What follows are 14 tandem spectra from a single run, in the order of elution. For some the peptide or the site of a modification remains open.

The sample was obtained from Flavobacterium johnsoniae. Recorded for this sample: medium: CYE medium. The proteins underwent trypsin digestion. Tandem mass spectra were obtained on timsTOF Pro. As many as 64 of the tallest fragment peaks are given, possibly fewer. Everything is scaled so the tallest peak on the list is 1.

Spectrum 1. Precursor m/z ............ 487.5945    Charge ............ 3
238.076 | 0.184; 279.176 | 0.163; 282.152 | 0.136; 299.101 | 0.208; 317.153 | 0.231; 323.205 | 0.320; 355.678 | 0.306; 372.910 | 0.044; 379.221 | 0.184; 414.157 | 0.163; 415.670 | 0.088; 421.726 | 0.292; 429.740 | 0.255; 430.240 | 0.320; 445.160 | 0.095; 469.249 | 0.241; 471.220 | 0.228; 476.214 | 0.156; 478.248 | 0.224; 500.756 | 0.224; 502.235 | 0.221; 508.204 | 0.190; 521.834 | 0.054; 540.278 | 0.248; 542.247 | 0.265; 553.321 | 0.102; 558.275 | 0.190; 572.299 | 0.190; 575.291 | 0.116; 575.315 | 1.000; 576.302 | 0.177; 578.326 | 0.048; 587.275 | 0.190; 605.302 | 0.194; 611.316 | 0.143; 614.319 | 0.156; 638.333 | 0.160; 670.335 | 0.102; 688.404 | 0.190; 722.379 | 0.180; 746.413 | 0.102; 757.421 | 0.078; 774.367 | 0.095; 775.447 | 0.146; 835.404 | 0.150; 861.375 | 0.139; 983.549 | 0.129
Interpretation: GKKEENSINNSLK, probability 0.90
PTMs: none; Precursor mass error: -1.0 ppm
Ions assigned:
- y5, 575.315
- b9^2, 500.756
- b5, 572.299
- y6, 688.404
- y7-18^2, 379.221
- y11^2, 638.333
- y7-18, 757.421

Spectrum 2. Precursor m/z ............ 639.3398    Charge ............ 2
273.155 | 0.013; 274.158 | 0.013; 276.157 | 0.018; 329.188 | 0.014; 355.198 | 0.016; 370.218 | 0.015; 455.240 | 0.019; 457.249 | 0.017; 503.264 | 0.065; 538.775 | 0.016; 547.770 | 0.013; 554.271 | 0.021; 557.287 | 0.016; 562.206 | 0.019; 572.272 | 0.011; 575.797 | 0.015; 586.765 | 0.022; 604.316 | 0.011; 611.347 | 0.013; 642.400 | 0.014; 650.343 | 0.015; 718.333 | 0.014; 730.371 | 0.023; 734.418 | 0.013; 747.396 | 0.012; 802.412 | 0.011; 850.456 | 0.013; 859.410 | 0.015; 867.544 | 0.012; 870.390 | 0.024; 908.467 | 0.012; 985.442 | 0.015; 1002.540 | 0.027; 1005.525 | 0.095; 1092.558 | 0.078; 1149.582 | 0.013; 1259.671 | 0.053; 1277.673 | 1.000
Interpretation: GKSPEKEFVEK, probability 0.90
PTMs: none; Precursor mass error: -1.0 ppm
Ions assigned:
- prec, 1277.673
- y8, 1005.525
- y9, 1092.558
- y8^2, 503.264
- b9, 1002.540
- y2, 276.157
- b10-18^2, 557.287
- b3, 273.155
- y7, 908.467

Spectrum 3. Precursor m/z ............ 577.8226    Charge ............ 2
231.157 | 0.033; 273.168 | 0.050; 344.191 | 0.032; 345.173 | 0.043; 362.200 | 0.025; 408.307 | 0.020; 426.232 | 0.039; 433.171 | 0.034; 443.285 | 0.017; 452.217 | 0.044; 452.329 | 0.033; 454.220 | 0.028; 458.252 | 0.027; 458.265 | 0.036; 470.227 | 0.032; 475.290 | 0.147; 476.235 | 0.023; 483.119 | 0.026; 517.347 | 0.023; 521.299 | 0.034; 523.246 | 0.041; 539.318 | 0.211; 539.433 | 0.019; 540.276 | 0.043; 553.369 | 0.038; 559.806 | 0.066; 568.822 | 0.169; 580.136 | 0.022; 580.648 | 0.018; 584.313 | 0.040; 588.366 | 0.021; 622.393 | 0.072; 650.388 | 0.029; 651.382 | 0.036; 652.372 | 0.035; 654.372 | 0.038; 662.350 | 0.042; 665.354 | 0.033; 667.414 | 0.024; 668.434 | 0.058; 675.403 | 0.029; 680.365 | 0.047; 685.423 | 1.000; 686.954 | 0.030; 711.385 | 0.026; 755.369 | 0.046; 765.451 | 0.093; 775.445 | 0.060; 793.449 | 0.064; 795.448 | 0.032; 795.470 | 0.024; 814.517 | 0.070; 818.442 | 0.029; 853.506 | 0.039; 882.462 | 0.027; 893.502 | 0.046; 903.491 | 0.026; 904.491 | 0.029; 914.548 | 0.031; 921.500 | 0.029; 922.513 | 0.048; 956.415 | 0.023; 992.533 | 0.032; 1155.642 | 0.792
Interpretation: EPKDPLKAEK, probability 0.30 / EPKDLPKAEK, probability 0.30
Ions assigned for the leading candidate:
- y6, 685.423
- PLKAE internal, 539.318
- prec-18^2, 568.822
- y4, 475.290
- b6, 680.365
- b4-18, 452.217
- b6-18, 662.350
- y4-17, 458.265
- a6, 652.372
- b4, 470.227
- y6-18, 667.414

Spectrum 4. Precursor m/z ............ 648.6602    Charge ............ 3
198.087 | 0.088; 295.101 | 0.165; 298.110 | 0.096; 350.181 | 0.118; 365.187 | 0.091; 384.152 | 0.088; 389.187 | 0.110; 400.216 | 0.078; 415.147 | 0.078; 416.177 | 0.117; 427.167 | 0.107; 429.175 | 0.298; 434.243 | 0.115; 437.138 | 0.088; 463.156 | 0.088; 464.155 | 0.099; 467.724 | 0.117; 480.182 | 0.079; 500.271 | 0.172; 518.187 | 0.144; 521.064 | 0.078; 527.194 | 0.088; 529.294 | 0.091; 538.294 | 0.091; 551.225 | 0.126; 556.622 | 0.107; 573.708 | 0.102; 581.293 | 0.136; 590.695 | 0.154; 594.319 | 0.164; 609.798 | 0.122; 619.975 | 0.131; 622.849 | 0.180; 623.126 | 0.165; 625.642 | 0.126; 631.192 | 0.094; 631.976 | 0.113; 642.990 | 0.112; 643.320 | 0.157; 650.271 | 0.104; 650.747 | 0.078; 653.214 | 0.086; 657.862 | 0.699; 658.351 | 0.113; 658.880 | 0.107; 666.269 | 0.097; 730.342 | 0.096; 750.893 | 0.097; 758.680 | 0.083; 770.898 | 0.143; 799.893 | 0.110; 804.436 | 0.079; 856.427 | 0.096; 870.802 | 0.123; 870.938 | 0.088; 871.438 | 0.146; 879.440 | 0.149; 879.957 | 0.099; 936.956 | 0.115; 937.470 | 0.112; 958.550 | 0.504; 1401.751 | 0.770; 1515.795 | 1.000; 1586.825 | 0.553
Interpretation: ADGNANSAGIDLGRYPQPK, probability 0.90
PTMs: none; Precursor mass error: +4.7 ppm
Ions assigned:
- y14, 1515.795
- y13, 1401.751
- y12^2, 657.862
- y15, 1586.825
- y8, 958.550
- b5, 429.175
- prec-17^3 iso1, 643.320
- y17^2, 879.440
- y17-17^2 iso1, 871.438
- y18^2, 936.956
- prec-17^3, 642.990
- y17-17^2, 870.938

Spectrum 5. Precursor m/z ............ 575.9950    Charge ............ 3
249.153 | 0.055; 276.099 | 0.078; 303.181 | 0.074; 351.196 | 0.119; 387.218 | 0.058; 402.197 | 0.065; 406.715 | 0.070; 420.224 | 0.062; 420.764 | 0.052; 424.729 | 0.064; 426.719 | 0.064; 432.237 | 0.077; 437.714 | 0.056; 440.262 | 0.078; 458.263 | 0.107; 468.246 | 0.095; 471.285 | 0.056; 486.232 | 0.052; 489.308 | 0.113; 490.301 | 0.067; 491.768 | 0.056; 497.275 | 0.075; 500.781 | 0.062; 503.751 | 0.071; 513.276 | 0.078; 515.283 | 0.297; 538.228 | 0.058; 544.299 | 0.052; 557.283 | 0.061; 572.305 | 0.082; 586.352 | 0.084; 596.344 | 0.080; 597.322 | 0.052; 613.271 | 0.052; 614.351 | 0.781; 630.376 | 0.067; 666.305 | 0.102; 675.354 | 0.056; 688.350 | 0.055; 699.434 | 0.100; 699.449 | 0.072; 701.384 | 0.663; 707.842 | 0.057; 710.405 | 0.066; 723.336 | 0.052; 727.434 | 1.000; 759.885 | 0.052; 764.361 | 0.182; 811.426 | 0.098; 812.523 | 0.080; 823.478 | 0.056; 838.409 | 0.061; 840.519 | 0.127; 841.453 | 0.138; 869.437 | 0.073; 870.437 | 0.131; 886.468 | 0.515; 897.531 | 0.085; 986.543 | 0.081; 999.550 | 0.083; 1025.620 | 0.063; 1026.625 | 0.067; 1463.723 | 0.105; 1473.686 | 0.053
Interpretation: KGSEIVLIGQPDVKDK, probability 0.99
PTMs: none; Precursor mass error: -2.4 ppm
Ions assigned:
- b7, 727.434
- b6, 614.351
- y6, 701.384
- y8, 886.468
- b5, 515.283
- b8, 840.519
- y6^2, 351.196
- y4, 489.308
- y7-18, 811.426
- a6, 586.352
- y9, 999.550
- b6-18, 596.344
- a8, 812.523
- b5-18, 497.275
- y8-17, 869.437
- y7-17^2, 406.715
- b7-17, 710.405
- b4, 402.197
- y9-17^2, 491.768
- b8^2, 420.764
- b6-17, 597.322

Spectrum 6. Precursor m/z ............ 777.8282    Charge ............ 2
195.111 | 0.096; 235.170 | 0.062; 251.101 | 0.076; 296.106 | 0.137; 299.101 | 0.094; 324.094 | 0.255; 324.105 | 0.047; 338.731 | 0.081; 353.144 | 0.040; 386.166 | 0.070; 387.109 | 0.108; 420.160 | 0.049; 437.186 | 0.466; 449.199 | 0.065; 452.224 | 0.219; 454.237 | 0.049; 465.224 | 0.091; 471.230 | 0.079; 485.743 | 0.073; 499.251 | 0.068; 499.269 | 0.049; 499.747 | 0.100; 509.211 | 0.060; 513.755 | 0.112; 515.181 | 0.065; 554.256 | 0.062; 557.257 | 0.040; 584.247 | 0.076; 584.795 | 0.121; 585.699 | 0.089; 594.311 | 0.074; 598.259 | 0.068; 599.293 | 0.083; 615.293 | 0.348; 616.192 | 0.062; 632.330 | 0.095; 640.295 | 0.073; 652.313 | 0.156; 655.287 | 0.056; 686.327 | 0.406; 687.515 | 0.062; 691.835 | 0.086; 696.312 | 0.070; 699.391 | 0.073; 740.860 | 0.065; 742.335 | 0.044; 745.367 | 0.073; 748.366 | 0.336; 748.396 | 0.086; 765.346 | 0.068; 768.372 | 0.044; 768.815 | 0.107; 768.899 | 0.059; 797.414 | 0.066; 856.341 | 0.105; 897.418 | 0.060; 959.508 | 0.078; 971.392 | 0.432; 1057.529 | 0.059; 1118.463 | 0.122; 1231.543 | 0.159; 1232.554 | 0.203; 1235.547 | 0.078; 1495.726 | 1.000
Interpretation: C[Carbamidomethyl]YLFDNSSEEYK, probability 0.90
PTMs: carbamidomethylation on C1; Precursor mass error: +4.8 ppm
Ions assigned:
- b3, 437.186
- y8, 971.392
- y10 iso1, 1232.554
- y10, 1231.543
- a2, 296.106
- y9, 1118.463
- prec-18^2, 768.815
- b4, 584.247
- y5, 655.287
- b2, 324.105
- y6, 742.335

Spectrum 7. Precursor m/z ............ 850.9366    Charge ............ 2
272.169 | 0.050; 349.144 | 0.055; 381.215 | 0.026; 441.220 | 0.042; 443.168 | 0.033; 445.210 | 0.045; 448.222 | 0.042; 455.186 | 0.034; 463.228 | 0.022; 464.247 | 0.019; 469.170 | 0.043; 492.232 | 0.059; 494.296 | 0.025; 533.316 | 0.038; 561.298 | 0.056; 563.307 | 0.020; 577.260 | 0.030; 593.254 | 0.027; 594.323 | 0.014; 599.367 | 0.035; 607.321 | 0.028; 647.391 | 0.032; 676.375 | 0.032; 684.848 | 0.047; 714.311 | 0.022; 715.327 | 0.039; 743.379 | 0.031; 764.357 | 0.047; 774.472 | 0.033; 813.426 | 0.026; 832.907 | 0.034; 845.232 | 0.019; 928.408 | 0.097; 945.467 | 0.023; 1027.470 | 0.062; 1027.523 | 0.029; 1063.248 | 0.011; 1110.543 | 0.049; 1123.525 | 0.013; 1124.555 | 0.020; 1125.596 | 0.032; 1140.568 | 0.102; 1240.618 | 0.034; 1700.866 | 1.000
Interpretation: LGYQVLVVDHEESGR, probability 0.90
PTMs: none; Precursor mass error: +3.3 ppm
Ions assigned:
- y10, 1140.568
- y8, 928.408
- y9, 1027.470
- b5, 561.298
- b4-17, 445.210
- y4, 448.222
- y5, 577.260
- y6, 714.311
- y10-17, 1123.525

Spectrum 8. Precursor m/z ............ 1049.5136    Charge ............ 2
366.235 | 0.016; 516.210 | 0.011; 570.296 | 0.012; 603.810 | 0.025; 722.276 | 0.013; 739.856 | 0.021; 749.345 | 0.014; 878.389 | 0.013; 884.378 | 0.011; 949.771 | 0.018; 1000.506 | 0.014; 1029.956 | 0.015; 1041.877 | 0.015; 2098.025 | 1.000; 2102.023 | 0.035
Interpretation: RFENINTVVFENSNEASK, probability 0.60
Ions assigned:
- prec, 2098.025
- y7, 749.345
- y8, 878.389

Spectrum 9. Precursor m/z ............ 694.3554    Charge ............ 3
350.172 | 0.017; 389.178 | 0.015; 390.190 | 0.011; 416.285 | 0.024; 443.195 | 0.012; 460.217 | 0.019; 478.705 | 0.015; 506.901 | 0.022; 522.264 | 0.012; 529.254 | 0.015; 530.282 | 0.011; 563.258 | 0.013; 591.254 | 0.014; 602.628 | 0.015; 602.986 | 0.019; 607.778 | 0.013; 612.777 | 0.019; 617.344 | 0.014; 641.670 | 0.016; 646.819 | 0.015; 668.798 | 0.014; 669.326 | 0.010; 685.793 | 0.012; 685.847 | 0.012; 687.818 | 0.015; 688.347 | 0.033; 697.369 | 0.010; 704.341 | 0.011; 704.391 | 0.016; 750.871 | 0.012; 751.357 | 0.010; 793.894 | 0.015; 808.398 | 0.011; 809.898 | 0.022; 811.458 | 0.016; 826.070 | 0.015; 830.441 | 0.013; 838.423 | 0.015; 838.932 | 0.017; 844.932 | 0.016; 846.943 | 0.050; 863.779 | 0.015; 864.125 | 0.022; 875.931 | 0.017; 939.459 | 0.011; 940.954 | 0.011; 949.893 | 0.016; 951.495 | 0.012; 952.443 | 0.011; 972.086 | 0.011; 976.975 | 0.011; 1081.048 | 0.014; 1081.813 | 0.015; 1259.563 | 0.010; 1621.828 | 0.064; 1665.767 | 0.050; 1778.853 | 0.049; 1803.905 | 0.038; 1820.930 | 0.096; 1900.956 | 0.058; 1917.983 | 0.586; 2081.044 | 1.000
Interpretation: YPQASESYRDHALFLVGK, probability 0.90
PTMs: none; Precursor mass error: +3.2 ppm
Ions assigned:
- prec, 2081.044
- y17, 1917.983
- y16, 1820.930
- y14, 1621.828
- y17-17, 1900.956
- y15^2, 846.943
- b14, 1665.767
- b15, 1778.853
- y16-17, 1803.905
- prec-18^3, 688.347
- y4, 416.285
- b4, 460.217
- y15-17^2 iso1, 838.932
- b3, 389.178
- y15-17^2, 838.423
- b4-17, 443.195
- b16^2, 939.459

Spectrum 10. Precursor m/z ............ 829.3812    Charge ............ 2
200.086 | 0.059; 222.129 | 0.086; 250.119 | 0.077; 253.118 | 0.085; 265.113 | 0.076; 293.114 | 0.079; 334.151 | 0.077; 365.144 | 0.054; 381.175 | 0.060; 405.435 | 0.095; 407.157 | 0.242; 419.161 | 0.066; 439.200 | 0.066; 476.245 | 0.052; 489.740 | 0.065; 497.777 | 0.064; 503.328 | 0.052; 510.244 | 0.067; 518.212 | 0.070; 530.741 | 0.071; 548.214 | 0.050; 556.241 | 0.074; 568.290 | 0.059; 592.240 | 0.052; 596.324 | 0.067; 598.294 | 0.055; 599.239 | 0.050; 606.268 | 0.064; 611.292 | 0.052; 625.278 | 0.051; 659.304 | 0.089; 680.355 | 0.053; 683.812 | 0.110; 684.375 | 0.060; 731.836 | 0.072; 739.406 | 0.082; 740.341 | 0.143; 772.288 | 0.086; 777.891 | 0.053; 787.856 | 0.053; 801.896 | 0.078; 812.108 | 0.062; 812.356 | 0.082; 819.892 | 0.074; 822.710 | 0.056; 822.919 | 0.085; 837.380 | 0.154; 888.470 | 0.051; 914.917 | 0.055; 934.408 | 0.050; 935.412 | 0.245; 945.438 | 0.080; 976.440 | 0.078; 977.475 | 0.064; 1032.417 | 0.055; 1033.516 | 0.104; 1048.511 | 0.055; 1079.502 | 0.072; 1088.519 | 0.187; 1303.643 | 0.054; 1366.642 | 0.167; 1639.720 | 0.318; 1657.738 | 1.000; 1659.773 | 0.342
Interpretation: YENYSDFGSTVTFK, probability 0.90
PTMs: none; Precursor mass error: +10.3 ppm
Ions assigned:
- prec, 1657.738
- b3, 407.157
- y10, 1088.519
- b6, 772.288
- y7, 739.406
- b2, 293.114

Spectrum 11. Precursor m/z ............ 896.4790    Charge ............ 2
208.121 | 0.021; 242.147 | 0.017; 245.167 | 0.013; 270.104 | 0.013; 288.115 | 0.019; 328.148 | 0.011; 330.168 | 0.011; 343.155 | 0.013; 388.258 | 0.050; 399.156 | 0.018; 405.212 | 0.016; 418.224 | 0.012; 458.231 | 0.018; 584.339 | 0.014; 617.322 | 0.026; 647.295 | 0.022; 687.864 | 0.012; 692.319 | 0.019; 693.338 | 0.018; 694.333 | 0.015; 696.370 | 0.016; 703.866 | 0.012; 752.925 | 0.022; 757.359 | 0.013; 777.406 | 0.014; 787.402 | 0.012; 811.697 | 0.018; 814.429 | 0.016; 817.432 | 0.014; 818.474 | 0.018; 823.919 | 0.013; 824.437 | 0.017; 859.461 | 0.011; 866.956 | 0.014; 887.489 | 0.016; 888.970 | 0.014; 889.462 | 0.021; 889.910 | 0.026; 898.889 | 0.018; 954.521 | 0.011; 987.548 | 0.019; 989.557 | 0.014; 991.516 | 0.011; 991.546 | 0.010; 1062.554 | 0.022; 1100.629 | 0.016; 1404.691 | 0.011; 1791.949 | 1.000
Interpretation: ASELQYLKEINDLQK, probability 0.99
PTMs: none; Precursor mass error: +1.1 ppm
Ions assigned:
- prec, 1791.949
- y3, 388.258
- y5, 617.322
- y12^2, 752.925
- b9, 1062.554
- b3, 288.115
- y8, 987.548
- b6, 692.319
- y9, 1100.629
- b14-18^2, 814.429
- y11^2, 696.370
- prec-18^2, 887.489
- b12-17^2, 694.333
- y13^2, 817.432
- b3-18, 270.104
- y11-17^2, 687.864
- b7-18, 787.402
- b12, 1404.691
- y7, 859.461

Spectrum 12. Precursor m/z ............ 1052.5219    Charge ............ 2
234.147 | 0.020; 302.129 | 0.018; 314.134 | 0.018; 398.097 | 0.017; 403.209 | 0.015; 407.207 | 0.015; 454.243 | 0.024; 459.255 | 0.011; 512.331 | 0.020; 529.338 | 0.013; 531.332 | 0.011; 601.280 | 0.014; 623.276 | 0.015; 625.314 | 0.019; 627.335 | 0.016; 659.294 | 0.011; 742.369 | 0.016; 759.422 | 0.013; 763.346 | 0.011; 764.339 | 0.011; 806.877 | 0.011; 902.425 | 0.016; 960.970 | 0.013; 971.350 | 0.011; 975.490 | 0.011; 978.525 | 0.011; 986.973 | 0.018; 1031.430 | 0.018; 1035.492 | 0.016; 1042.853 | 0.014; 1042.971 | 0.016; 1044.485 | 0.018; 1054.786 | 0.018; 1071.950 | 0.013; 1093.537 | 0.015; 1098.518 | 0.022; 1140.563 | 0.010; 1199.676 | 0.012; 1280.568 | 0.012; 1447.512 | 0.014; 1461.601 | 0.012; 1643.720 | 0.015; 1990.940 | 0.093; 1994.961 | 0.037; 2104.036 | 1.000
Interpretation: IPPTDFTEIDSETEPVVSK, probability 0.90
PTMs: none; Precursor mass error: +1.6 ppm
Ions assigned:
- prec, 2104.036
- y18, 1990.940
- y2, 234.147
- y18-18^2, 986.973
- y5, 529.338
- y7, 759.422
- y9, 975.490

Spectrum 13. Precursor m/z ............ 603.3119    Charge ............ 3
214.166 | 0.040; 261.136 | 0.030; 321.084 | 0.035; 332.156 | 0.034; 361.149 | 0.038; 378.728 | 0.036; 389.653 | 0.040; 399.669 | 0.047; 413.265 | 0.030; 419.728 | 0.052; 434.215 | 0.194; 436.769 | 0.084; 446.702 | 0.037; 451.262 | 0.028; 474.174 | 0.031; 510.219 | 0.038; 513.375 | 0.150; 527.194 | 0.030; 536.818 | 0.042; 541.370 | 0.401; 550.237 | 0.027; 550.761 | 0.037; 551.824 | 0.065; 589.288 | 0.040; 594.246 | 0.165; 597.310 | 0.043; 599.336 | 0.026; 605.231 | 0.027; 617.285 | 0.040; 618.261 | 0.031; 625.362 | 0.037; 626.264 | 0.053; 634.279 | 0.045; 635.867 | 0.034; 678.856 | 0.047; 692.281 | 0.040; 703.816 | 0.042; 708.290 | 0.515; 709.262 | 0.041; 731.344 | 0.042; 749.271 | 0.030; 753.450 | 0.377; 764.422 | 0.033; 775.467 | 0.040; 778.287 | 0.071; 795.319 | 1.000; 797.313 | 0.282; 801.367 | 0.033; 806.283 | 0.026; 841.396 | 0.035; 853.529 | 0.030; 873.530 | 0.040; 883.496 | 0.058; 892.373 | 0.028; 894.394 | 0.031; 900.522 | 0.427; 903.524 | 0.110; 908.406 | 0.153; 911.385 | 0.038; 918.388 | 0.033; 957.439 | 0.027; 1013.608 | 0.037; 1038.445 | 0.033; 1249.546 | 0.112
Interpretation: KVSLIPDFISNC[Carbamidomethyl]GMAR, probability 0.90
PTMs: carbamidomethylation on C12; Precursor mass error: +1.0 ppm
Ions assigned:
- y7, 795.319
- y6, 708.290
- b8, 900.522
- b5, 541.370
- b7, 753.450
- y4, 434.215
- y5, 594.246
- y8, 908.406
- a5, 513.375
- y11-18, 1249.546
- y7-17, 778.287
- b8-17, 883.496
- b12-18^2, 678.856
- y11^2, 634.279
- prec-18^3, 597.310
- y7-17^2, 389.653
- b9, 1013.608
- y9-17, 1038.445

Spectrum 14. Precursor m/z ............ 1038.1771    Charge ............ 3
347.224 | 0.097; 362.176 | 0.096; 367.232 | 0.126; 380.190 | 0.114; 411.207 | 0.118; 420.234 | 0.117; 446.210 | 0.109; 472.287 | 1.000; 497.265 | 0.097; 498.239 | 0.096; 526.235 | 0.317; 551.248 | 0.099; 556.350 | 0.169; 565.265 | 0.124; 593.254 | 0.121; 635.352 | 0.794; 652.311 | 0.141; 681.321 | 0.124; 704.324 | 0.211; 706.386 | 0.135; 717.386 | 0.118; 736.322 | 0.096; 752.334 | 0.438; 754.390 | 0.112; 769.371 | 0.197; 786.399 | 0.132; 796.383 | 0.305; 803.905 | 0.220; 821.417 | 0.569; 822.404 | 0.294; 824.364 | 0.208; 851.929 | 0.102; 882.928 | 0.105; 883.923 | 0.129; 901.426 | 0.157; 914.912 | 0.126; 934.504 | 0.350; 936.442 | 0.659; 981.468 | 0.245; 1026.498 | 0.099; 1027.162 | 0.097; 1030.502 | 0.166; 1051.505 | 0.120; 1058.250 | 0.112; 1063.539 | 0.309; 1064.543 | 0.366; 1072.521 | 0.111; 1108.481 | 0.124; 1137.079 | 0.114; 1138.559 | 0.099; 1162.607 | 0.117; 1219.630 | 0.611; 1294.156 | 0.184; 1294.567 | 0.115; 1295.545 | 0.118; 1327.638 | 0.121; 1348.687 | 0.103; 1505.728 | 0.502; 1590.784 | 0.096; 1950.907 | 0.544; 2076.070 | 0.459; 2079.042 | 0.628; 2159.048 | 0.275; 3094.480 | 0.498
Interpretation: FSGFSPEALGDGELVTGTQGVELDAYPSLR, probability 0.90
PTMs: none; Precursor mass error: +1.9 ppm
Ions assigned:
- y4, 472.287
- y5, 635.352
- b9, 936.442
- y11, 1219.630
- y7, 821.417
- b20, 1950.907
- b7, 752.334
- y9 iso1, 1064.543
- y8, 934.504
- b5, 526.235
- y9, 1063.539
- y21-18, 2159.048
- y15^2, 803.905
- y25^2, 1294.156
- y6, 706.386
- b11, 1108.481
- y20-18^2, 1051.505
- y7^2, 411.207
- y10, 1162.607
- b13, 1294.567
- y22-17^2, 1137.079